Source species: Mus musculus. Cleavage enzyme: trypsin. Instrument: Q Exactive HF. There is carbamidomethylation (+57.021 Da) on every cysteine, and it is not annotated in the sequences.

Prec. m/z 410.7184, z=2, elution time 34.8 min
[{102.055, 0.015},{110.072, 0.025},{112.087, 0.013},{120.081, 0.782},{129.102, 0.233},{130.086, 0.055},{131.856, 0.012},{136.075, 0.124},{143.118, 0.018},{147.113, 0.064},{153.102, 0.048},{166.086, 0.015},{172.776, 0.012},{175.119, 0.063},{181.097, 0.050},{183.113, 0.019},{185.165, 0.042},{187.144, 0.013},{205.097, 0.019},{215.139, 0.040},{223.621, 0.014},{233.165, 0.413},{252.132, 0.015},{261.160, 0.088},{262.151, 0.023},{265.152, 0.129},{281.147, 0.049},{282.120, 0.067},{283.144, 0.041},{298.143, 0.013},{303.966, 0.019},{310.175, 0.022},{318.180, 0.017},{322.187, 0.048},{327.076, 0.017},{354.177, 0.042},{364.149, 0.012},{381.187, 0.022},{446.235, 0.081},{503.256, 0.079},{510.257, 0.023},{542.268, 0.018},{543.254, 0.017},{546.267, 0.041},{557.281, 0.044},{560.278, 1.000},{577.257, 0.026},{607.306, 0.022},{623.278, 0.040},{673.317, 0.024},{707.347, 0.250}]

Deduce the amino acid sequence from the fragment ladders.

For precursor m/z 410.7184 and charge 2+: neutral mass 819.422 Da.

y series, reading in from the C-terminus, initial value water plus a proton (19.018):
y1 175.119: +156.101 = R
y2 262.151: +87.032 = S
y4 446.235: +184.084 = possibly P + S (order not shown)
y5 503.256: +57.021 = G
y6 560.278: +57.022 = G
y7 707.347: +147.069 = F
Remaining mass between the last y ion and MH+: 113.08 = L/I

b ladder, starting at 1.007 for a proton, read from the N-terminus:
b2 261.160: +260.153 = possibly F + L/I (order not shown)
b3 318.180: +57.020 = G

These steps get as far as LFGG<gap 184.084>SR, leaving the gaps open. Read L as L or I.

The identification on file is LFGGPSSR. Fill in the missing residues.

184.084: PS, 184.085 by calculation
Peptide mass: 819.424 Da (calculated).

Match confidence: 0.99
Assigned peaks:
* 112.087 = imm R-NH3
* 120.081 = imm F
* 175.119 = y1
* 205.097 = int FG
* 223.621 = y4++
* 233.165 = a2
* 252.132 = y5++
* 261.160 = b2
* 262.151 = y2
* 318.180 = b3
* 354.177 = y7++
* 446.235 = y4
* 503.256 = y5
* 542.268 = y6-H2O
* 543.254 = y6-NH3
* 560.278 = y6
* 707.347 = y7